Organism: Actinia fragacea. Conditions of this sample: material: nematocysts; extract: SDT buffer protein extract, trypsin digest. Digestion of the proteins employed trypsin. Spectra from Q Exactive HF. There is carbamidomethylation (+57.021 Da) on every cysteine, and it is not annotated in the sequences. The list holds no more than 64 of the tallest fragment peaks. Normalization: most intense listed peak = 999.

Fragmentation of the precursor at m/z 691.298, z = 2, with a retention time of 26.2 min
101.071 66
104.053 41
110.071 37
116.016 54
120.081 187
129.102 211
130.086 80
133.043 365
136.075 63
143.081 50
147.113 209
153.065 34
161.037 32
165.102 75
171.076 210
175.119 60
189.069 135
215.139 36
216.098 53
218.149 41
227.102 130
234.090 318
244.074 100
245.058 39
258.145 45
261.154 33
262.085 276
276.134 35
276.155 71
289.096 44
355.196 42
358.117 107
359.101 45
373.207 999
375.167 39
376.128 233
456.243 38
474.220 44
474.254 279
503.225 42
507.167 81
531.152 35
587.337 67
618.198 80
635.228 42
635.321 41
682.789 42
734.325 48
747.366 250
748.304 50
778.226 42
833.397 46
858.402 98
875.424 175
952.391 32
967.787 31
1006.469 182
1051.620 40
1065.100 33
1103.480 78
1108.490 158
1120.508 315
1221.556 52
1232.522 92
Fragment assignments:
101.071 → imm. Q
104.053 → imm. M
129.102 → y1-H2O
130.086 → y1-NH3
133.043 → a1
147.113 → y1
215.139 → internal-LT
216.098 → internal-TN
227.102 → internal-PE
234.090 → a2
244.074 → b2-H2O
258.145 → y2-H2O
262.085 → b2
276.155 → y2
289.096 → internal-QC
355.196 → y3-H2O
358.117 → b3-H2O
359.101 → b3-NH3
373.207 → y3
375.167 → internal-CLT
376.128 → b3
456.243 → y4-H2O
474.254 → y4
503.225 → internal-QCLT
507.167 → b4
587.337 → y5
618.198 → b5-NH3
635.228 → b5
682.789 → parent-NH3++
747.366 → y6
778.226 → b6-NH3
858.402 → y7-NH3
875.424 → y7
1006.469 → y8
1103.480 → y9-NH3
1120.508 → y9
1221.556 → y10
Top candidate: CTNMQCLTPEK [0.99]
Formula: C54H92N16O20S3
Explained intensity: 76%
Backbone bonds with an ion: 10 of 10
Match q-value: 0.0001